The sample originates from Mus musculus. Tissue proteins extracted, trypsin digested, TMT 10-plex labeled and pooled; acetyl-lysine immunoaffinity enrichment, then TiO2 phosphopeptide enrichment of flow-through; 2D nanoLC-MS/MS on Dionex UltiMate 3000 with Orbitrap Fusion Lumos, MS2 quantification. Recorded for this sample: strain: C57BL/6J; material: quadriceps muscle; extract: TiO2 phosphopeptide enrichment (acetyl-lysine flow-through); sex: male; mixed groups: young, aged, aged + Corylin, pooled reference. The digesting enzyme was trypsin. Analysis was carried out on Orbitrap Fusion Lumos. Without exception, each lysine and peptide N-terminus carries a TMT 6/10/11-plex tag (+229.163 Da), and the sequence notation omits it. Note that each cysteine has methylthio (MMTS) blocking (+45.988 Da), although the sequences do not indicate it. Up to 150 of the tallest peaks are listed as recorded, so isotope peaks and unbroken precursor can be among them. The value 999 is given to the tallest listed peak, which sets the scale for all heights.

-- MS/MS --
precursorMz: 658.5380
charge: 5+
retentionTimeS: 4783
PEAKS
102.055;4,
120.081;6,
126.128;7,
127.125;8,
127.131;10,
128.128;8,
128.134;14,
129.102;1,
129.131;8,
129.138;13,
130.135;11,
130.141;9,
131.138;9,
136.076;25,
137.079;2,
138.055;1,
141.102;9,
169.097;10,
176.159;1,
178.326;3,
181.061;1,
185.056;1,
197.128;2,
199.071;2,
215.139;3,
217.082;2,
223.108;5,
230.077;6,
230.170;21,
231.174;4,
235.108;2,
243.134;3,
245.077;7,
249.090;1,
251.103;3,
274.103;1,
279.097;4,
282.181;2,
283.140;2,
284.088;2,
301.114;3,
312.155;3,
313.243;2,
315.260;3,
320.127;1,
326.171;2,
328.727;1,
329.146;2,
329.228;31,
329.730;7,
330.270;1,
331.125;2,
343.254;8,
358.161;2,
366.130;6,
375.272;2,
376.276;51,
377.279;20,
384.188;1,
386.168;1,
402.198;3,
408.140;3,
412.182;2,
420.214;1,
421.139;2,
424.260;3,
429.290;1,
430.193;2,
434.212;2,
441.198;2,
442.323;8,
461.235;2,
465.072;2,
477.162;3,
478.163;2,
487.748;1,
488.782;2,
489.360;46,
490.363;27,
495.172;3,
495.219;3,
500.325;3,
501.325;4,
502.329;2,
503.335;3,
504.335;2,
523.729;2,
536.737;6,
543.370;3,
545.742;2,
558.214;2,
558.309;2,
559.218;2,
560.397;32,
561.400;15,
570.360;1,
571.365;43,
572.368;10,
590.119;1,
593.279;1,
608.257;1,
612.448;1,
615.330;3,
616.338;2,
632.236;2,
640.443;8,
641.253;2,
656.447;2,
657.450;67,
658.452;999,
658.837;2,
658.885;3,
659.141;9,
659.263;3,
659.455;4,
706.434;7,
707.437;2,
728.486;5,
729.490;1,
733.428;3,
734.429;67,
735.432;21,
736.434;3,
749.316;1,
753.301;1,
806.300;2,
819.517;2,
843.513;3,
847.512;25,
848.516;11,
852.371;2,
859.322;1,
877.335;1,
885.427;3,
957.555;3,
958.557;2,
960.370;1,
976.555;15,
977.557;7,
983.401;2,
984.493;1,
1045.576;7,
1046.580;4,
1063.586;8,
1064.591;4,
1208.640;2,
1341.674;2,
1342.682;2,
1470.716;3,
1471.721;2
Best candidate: IVEYLQ[Deamidated]SYDEITAM[Oxidation]TGDGVNDAPALK
Conf.: 99%
Close rivals: nothing close
Chemical formula: C139[13C]8H232N30[15N]2O50S | Precursor mass error: +0.3 ppm | Share of listed intensity explained: 38% | Bonds covered: 16 of 25 | Source protein: Sarcoplasmic/endoplasmic reticulum calcium ATPase 1 (Atp2a1, Q8R429) | Organism: Mus musculus | Observed mass: 3287.654 Da | Order not shown by the fragments: Y8-D9, I11-V19
Fragment assignments:
| m/z | ion |
|---|---|
| 102.06 | imm. E |
| 126.13 | reporter ion |
| 127.13 | reporter ion |
| 127.13 | reporter ion |
| 128.13 | reporter ion |
| 128.13 | reporter ion |
| 129.13 | reporter ion |
| 129.14 | reporter ion |
| 130.14 | reporter ion |
| 130.14 | reporter ion |
| 131.14 | reporter ion |
| 136.08 | imm. Y |
| 137.08 | imm. Y M+1 |
| 141.10 | int AP-CO |
| 169.10 | int AP |
| 197.13 | int IT-H2O |
| 199.07 | int Q[Deamidated]S-H2O |
| 215.14 | int IT |
| 217.08 | int Q[Deamidated]S |
| 223.11 | int SY-CO |
| 230.08 | int ND |
| 230.17 | intact tag |
| 231.17 | intact tag M+1 |
| 243.13 | int LQ[Deamidated] |
| 245.08 | int DE |
| 249.09 | int M[Oxidation]T |
| 251.10 | int SY |
| 274.10 | int TGD |
| 279.10 | int YD |
| 282.18 | int PAL |
| 301.11 | int NDA |
| 315.26 | a1 |
| 320.13 | int TAM[Oxidation] |
| 329.15 | int VND |
| 329.23 | y4++ |
| 329.73 | y4++ M+1 |
| 331.13 | int TGDG |
| 343.25 | b1 |
| 358.16 | int DEI |
| 366.13 | int SYD |
| 376.28 | y1 |
| 377.28 | y1 M+1 |
| 386.17 | int DGVN |
| 408.14 | int YDE |
| 421.14 | int M[Oxidation]TGD |
| 442.32 | b2 |
| 489.36 | y2 |
| 490.36 | y2 M+1 |
| 495.17 | int Q[Deamidated]SYD |
| 543.37 | a3 |
| 560.40 | y3 |
| 561.40 | y3 M+1 |
| 571.37 | b3 |
| 572.37 | b3 M+1 |
| 706.43 | a4 |
| 707.44 | a4 M+1 |
| 728.49 | y5 |
| 729.49 | y5 M+1 |
| 734.43 | b4 |
| 735.43 | b4 M+1 |
| 736.43 | b4 M+2 |
| 819.52 | a5 |
| 843.51 | y6 |
| 847.51 | b5 |
| 848.52 | b5 M+1 |
| 957.56 | y7 |
| 958.56 | y7 M+1 |
| 976.56 | b6 |
| 977.56 | b6 M+1 |
| 1045.58 | b7-H2O |
| 1046.58 | b7-H2O M+1 |
| 1063.59 | b7 |
| 1064.59 | b7 M+1 |
| 1208.64 | b8-H2O |
| 1341.67 | b9 |
| 1342.68 | b9 M+1 |
| 1470.72 | b10 |
| 1471.72 | b10 M+1 |